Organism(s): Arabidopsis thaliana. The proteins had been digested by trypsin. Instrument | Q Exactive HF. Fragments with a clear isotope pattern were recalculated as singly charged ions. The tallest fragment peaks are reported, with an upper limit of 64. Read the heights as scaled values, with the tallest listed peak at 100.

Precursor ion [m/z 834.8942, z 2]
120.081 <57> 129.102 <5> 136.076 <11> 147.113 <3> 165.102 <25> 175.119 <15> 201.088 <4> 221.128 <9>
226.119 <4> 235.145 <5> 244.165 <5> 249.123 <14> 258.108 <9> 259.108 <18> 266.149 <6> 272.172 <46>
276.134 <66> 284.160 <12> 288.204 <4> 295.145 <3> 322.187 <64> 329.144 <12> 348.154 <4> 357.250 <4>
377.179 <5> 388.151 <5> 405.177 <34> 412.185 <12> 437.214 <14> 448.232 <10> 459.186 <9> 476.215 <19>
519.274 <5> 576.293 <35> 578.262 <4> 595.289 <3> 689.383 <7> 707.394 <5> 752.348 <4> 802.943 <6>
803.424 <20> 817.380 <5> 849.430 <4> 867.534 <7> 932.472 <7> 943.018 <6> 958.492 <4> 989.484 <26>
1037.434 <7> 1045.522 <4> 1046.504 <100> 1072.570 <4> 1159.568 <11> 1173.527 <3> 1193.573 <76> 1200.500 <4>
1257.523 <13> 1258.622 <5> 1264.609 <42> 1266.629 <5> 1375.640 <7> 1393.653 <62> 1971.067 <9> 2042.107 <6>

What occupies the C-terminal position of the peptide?
It is arginine (R).

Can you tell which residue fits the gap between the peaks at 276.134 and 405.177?
Gap 129.043: glutamate (E), residue mass 129.043.

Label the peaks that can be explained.
y1 175.119
y2 288.204
y3 448.232
y4 519.274
y5 576.293
y6 689.383
y7 803.424
y9 989.484
y10 1046.504
y11 1193.573
y12 1264.609
y13 1393.653
b2 276.134
b3 405.177
b4 476.215
y13-H2O 1375.640
y14-H2O^2 752.348
b2-NH3 259.108
b3-NH3 388.151
b4-NH3 459.186
a3 377.179
int(EA) 201.088
int(QE) 258.108
int(QEA) 329.144
int(EAF) 348.154
immonium F 120.081

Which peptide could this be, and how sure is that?
FQEAFGGENIGAC[+57.0215]LR
Posterior probability: 0.99

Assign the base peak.
m/z 1046.504 is labelled y10, which refers to the last 10 residues (GGENIGACLR), charge 1+.